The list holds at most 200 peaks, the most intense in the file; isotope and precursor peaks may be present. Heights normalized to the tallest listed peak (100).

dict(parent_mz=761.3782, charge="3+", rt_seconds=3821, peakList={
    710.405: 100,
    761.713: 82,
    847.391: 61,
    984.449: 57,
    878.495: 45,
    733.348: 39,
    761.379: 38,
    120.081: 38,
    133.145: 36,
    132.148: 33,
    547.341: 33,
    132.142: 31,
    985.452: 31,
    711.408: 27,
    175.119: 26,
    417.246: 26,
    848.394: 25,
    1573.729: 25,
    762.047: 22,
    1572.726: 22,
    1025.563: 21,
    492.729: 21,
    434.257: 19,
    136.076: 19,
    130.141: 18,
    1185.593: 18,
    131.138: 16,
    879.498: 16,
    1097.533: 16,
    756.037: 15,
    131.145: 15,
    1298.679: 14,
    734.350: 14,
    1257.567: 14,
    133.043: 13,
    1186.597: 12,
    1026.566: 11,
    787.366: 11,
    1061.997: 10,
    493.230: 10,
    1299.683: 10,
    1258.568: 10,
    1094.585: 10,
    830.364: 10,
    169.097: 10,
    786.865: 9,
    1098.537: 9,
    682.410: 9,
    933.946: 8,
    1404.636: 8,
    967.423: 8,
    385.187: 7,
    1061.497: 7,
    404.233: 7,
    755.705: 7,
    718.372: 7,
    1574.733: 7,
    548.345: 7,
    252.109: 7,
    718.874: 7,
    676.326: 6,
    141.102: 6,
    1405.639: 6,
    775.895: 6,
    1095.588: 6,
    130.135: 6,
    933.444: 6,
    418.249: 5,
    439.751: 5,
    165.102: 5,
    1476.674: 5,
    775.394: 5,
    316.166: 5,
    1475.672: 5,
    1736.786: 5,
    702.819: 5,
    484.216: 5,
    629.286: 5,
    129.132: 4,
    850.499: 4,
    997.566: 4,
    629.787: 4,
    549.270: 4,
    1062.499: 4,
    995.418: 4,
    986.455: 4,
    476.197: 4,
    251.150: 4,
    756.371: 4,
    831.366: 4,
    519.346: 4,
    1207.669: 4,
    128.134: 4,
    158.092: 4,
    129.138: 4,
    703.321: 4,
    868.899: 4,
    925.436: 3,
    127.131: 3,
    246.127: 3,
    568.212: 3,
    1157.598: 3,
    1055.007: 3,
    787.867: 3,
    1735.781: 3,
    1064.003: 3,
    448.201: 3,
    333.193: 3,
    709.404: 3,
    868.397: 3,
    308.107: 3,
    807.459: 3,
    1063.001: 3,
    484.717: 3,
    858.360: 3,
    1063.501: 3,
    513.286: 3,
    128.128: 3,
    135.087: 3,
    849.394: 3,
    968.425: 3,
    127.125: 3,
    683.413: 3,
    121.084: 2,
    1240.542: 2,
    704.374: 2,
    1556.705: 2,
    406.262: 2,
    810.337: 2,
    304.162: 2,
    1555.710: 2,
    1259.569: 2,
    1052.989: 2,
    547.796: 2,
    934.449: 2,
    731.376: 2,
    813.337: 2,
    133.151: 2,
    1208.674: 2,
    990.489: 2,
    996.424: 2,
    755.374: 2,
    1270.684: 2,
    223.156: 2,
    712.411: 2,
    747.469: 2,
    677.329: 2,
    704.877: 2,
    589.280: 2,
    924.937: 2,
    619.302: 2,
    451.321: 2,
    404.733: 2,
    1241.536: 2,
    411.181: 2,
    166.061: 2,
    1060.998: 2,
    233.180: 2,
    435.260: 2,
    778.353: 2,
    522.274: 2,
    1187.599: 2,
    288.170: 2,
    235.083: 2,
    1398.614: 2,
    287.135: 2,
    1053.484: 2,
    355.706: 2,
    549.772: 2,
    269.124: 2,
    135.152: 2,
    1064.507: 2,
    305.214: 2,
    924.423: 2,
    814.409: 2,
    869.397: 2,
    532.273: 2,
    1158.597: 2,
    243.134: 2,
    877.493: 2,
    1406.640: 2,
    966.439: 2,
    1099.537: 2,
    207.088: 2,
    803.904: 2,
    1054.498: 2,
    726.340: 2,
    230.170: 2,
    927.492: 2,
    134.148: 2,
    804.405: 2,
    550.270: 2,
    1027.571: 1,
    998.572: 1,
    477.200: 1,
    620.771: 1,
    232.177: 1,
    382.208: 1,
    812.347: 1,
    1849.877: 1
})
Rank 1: [+304.2071]-ELYPAFC[+57.0215]IHNGGSDLER
Estimated confidence: 99%
Modifications: a TMTpro tag on the N-terminus and carbamidomethylation on C7
Formula: C94[13C]7H153N25[15N]2O31S
Error: +0.2 ppm
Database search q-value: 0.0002
Species: Mus musculus
Measured neutral mass: 2281.113 Da
Identified fragments: 175.119 -> y1, 304.162 -> y2, 417.246 -> y3, 532.273 -> y4, 619.302 -> y5, 676.326 -> y6, 733.348 -> y7, 847.391 -> y8, 984.449 -> y9, 492.729 -> y9²⁺, 1097.533 -> y10, 549.270 -> y10²⁺, 1257.567 -> y11, 629.286 -> y11²⁺, 1404.636 -> y12, 702.819 -> y12²⁺, 1475.672 -> y13, 1572.726 -> y14, 786.865 -> y14²⁺, 1735.781 -> y15, 868.397 -> y15²⁺, 924.937 -> y16²⁺, 434.257 -> b1, 547.341 -> b2, 710.405 -> b3, 807.459 -> b4, 878.495 -> b5, 1025.563 -> b6, 1185.593 -> b7, 1298.679 -> b8, 718.372 -> b9²⁺, 775.394 -> b10²⁺, 803.904 -> b11²⁺, 933.444 -> b14²⁺, 158.092 -> y1-NH3, 287.135 -> y2-NH3, 830.364 -> y8-NH3, 966.439 -> y9-H2O, 967.423 -> y9-NH3, 484.216 -> y9-NH3²⁺, 1240.542 -> y11-NH3, 620.771 -> y11-NH3²⁺, 778.353 -> y14-NH3²⁺, 406.262 -> a1, 519.346 -> a2, 682.410 -> a3, 850.499 -> a5, 997.566 -> a6, 1157.598 -> a7, 1270.684 -> a8, 755.374 -> parent-H2O³⁺, 755.705 -> parent-NH3³⁺, 761.379 -> parent³⁺, 141.102 -> int PA-CO, 169.097 -> int PA, 223.156 -> int IH-CO, 243.134 -> int LE, 251.150 -> int IH, 252.109 -> int HN, 308.107 -> int FC[+57.0215], 316.166 -> int PAF, 411.181 -> int C[+57.0215]IH, 476.197 -> int PAFC[+57.0215], 589.280 -> int PAFC[+57.0215]I, 726.340 -> int PAFC[+57.0215]IH, 120.081 -> F immonium, 133.043 -> C(cam) immonium, 136.076 -> Y immonium, 305.214 -> tag ion, 127.125 -> reporter ion, 127.131 -> reporter ion, 128.128 -> reporter ion, 128.134 -> reporter ion, 129.132 -> reporter ion, 129.138 -> reporter ion, 130.135 -> reporter ion, 130.141 -> reporter ion, 131.138 -> reporter ion, 131.145 -> reporter ion, 132.142 -> reporter ion, 132.148 -> reporter ion, 133.145 -> reporter ion, 133.151 -> reporter ion, 134.148 -> reporter ion, 135.152 -> reporter ion, 121.084 -> F immonium M+1, 418.249 -> y3 M+1, 435.260 -> b1 M+1, 477.200 -> int PAFC[+57.0215] M+1, 484.717 -> y9-NH3²⁺ M+1, 493.230 -> y9²⁺ M+1, 548.345 -> b2 M+1, 549.772 -> y10²⁺ M+1, 550.270 -> y10²⁺ M+2, 629.787 -> y11²⁺ M+1, 677.329 -> y6 M+1, 683.413 -> a3 M+1, 703.321 -> y12²⁺ M+1, 711.408 -> b3 M+1, 712.411 -> b3 M+2, 718.874 -> b9²⁺ M+1, 734.350 -> y7 M+1, 756.037 -> parent-NH3³⁺ M+1, 756.371 -> parent-NH3³⁺ M+2, 761.713 -> parent³⁺ M+1, 762.047 -> parent³⁺ M+2, 775.895 -> b10²⁺ M+1, 787.366 -> y14²⁺ M+1, 787.867 -> y14²⁺ M+2, 804.405 -> b11²⁺ M+1, 831.366 -> y8-NH3 M+1, 848.394 -> y8 M+1, 849.394 -> y8 M+2, 868.899 -> y15²⁺ M+1, 869.397 -> y15²⁺ M+2, 879.498 -> b5 M+1, 925.436 -> y16²⁺ M+1, 933.946 -> b14²⁺ M+1, 934.449 -> b14²⁺ M+2, 968.425 -> y9-NH3 M+1, 985.452 -> y9 M+1, 986.455 -> y9 M+2, 998.572 -> a6 M+1, 1026.566 -> b6 M+1, 1027.571 -> b6 M+2, 1098.537 -> y10 M+1, 1099.537 -> y10 M+2, 1158.597 -> a7 M+1, 1186.597 -> b7 M+1, 1187.599 -> b7 M+2, 1241.536 -> y11-NH3 M+1, 1258.568 -> y11 M+1, 1259.569 -> y11 M+2, 1299.683 -> b8 M+1, 1405.639 -> y12 M+1, 1406.640 -> y12 M+2, 1476.674 -> y13 M+1, 1573.729 -> y14 M+1, 1574.733 -> y14 M+2, 1736.786 -> y15 M+1

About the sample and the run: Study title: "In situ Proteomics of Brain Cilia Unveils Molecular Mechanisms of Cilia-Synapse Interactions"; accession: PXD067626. In terms of species, the sample is from Mus musculus. Sample details: extract: streptavidin-enriched biotinylated proteins; fraction: fraction 5. Enzyme used for proteolysis: trypsin. Note that fragmentation was by HCD.